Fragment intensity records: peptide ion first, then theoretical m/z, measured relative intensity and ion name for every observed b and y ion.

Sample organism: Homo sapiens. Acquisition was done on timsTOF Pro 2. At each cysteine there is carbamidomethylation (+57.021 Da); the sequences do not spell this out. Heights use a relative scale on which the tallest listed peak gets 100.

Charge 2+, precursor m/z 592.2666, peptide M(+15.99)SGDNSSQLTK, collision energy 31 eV
235.07 = 75 (b2)
248.16 = 60 (y2)
361.24 = 100 (y3)
407.12 = 15 (b4)
521.17 = 57 (b5)
576.34 = 15 (y5)
663.37 = 32 (y6)
777.41 = 73 (y7)
892.44 = 33 (y8)
949.46 = 29 (y9)
1036.49 = 27 (y10)

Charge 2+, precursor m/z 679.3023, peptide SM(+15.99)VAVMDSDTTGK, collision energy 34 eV
235.07 = 75 (b2)
305.18 = 46 (y3)
334.14 = 100 (b3)
405.18 = 61 (b4)
406.23 = 40 (y4)
504.25 = 42 (b5)
521.26 = 13 (y5)
608.29 = 20 (y6)
635.29 = 26 (b6)
723.32 = 57 (y7)
837.35 = 11 (b8)
854.36 = 43 (y8)
953.42 = 12 (y9)
1024.46 = 46 (y10)
1123.53 = 51 (y11)

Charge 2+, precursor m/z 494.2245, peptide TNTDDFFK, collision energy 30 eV
216.10 = 38 (b2)
294.18 = 61 (y2)
441.25 = 33 (y3)
547.20 = 61 (b5)
556.28 = 70 (y4)
671.30 = 80 (y5)
694.27 = 51 (b6)
772.35 = 100 (y6)
886.39 = 37 (y7)

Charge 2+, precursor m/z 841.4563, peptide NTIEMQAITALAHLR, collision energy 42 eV
216.10 = 38 (b2)
288.20 = 13 (y2)
329.18 = 18 (b3)
425.26 = 31 (y3)
458.22 = 100 (b4)
496.30 = 44 (y4)
589.27 = 28 (b5)
609.38 = 26 (y5)
680.42 = 41 (y6)
717.32 = 17 (b6)
781.47 = 67 (y7)
788.36 = 25 (b7)
894.55 = 14 (y8)
901.44 = 11 (b8)
965.59 = 34 (y9)
1002.49 = 8 (b9)
1093.65 = 20 (y10)
1224.69 = 12 (y11)
1353.73 = 19 (y12)

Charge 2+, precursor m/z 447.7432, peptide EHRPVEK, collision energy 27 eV
267.11 = 38 (b2)
276.16 = 83 (y2)
423.21 = 94 (b3)
472.28 = 77 (y4)
520.26 = 46 (b4)
619.33 = 21 (b5)
628.38 = 100 (y5)
748.37 = 25 (b6)

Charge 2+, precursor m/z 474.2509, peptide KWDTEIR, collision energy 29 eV
288.20 = 46 (y2)
417.25 = 22 (y3)
518.29 = 60 (y4)
531.26 = 37 (b4)
633.32 = 64 (y5)
660.30 = 42 (b5)
819.40 = 100 (y6)

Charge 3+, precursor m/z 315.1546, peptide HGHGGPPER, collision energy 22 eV
389.17 = 51 (b4)
401.21 = 90 (y3)
446.19 = 100 (b5)
498.27 = 41 (y4)
555.29 = 43 (y5)
612.31 = 27 (y6)